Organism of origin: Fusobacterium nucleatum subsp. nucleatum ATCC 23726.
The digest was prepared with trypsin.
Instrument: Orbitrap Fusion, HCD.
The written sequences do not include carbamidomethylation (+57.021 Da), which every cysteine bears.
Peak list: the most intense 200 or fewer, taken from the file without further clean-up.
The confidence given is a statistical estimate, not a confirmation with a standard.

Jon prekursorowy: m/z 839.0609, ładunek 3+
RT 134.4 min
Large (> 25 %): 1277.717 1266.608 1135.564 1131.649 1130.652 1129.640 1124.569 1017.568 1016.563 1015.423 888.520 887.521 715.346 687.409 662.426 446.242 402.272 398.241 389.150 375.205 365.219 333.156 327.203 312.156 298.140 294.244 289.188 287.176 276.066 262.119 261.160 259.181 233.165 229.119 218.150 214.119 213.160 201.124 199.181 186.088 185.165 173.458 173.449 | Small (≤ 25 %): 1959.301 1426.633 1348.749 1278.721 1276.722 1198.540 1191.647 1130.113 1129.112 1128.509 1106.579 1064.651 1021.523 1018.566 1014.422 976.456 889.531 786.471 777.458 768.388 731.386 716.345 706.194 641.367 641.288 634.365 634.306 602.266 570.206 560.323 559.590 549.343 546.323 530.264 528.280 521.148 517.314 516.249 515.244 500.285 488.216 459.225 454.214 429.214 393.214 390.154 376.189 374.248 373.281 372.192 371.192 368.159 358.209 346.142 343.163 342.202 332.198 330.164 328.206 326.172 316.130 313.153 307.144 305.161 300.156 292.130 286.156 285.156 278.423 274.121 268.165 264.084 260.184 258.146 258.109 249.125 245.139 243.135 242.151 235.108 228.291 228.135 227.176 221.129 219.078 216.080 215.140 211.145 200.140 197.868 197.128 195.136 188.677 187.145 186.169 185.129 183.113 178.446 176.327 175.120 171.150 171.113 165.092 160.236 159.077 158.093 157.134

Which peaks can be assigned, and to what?
218.150 is y(2); 289.188 is y(3); 402.272 is y(4); 549.343 is y(5); 662.426 is y(6); 777.458 is y(7); 1021.523 is y(9); 1135.564 is y(10); 1266.608 is y(11); 1426.633 is y(12); 276.066 is b(2); 389.150 is b(3); 488.216 is b(4); 602.266 is b(5); 715.346 is b(6); 976.456 is b(9); 200.140 is y(2)-H2O; 201.124 is y(2)-NH3; 390.154 is b(3) isotope; 716.345 is b(6) isotope

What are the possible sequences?
  DCLVNIGGFLCMNDEDLFLAAK (confidence 99%)
Likely co-fragmented peptide: LVNAFLETVENALLK, charge 2, m/z 837.48; its peaks: 213.160 is b(2); 327.203 is b(3); 373.281 is y(3); 398.241 is b(4); 687.409 is y(6); 786.471 is y(7); 887.521 is y(8); 1016.563 is y(9); 1276.722 is y(11)